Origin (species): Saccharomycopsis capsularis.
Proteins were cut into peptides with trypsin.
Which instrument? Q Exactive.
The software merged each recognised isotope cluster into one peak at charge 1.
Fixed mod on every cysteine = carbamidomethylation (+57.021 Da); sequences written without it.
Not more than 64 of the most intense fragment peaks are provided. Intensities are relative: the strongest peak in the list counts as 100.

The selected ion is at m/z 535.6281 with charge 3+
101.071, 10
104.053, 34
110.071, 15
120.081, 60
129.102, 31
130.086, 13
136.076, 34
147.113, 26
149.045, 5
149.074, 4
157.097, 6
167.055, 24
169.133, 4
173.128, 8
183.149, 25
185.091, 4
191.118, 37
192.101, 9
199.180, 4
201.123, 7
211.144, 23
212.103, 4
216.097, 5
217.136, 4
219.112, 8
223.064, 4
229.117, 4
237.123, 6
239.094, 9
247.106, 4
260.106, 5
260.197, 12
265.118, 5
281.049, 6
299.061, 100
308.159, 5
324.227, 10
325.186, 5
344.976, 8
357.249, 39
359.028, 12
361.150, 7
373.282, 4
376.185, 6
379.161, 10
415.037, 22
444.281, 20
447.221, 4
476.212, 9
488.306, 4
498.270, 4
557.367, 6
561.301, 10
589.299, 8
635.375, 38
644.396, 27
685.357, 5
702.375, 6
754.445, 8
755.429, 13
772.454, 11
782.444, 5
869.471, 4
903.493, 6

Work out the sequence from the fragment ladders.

Precursor: m/z 535.6281; charge: 3+; neutral mass: 1603.862 Da.

For the y series, read from the C-terminus and start from water plus a proton (19.018):
y1 147.113: +128.095 = K
y2 260.197: +113.084 = L/I
y3 357.249: +97.052 = P
y4 444.281: +87.032 = S
y5 557.367: +113.086 = L/I
y6 644.396: +87.029 = S
y7 772.454: +128.058 = Q
y8 903.493: +131.039 = M
Subtracting the last y ion from MH+: 701.38 = a stretch that the mass alone does not identify

b series, read from the N-terminus, starting from a proton (1.007):
b2 265.118: +264.111 = a gap, perhaps T + Y
b3 379.161: +114.043 = N
b4 476.212: +97.051 = P
b5 589.299: +113.087 = L/I
b6 702.375: +113.076 = L/I

Putting the steps together: <264.111>NPLLMQSLSPLK. This is not a full sequence. Read L as L or I.

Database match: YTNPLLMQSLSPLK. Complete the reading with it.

Gap 264.111 -> YT (264.111)
Whole peptide: calculated 1603.864 Da, measured 1603.862.

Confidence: almost certain, 99%
Fragment assignments: y1 = 147.113, y2 = 260.197, y3 = 357.249, y4 = 444.281, y5 = 557.367, y6 = 644.396, y7 = 772.454, y8 = 903.493, b2 = 265.118, b3 = 379.161, b4 = 476.212, b5 = 589.299, b6 = 702.375, y1-18 = 129.102, y1-17 = 130.086, y7-18 = 754.445, y7-17 = 755.429, b2-18 = 247.106, b3-18 = 361.150, b6-17 = 685.357, a2 = 237.123, a5 = 561.301, internal-PLL = 324.227, internal-NPL = 325.186, Imm-Q = 101.071, Imm-M = 104.053, Imm-Y = 136.076